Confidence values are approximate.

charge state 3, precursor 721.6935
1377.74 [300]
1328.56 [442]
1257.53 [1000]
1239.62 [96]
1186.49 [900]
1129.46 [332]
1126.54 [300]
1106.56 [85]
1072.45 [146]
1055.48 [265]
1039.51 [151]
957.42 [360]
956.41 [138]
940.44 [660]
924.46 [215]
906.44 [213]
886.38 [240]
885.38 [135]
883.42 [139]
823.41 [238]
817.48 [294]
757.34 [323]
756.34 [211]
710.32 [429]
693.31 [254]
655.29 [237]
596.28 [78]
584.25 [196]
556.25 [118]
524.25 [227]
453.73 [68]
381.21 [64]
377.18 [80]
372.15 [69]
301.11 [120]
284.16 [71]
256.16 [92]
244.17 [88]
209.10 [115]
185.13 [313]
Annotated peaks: [(381.21, "y3"), (883.42, "y8"), (940.44, "y9"), (1039.51, "y10"), (1126.54, "y11"), (1239.62, "y12"), (209.10, "b2"), (596.28, "b6"), (710.32, "b7"), (823.41, "b8"), (924.46, "b9"), (906.44, "b9-H2O"), (453.73, "b9-H2O++"), (1106.56, "b11-H2O")]
Potential peptides:
1. AHATTNNITLSVGGNTETSFK - 0.99
Modified residues: none
Error: -0.8 ppm
Matched intensity: 29%
Cleavages seen: 10 of 20
Species: Saccharomyces cerevisiae
Residues the ladder does not order: A1-H2, A3-N6, G14-T18, S19-K21

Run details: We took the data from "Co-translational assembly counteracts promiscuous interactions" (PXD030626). Origin (species): Saccharomyces cerevisiae. Experimental condition: material: affinity pull-down eluate. Digestion of the proteins employed trypsin. Data were collected on Orbitrap Fusion Lumos. The peak lists were processed by MaxQuant, which moves fragments of known charge to their 1+ m/z.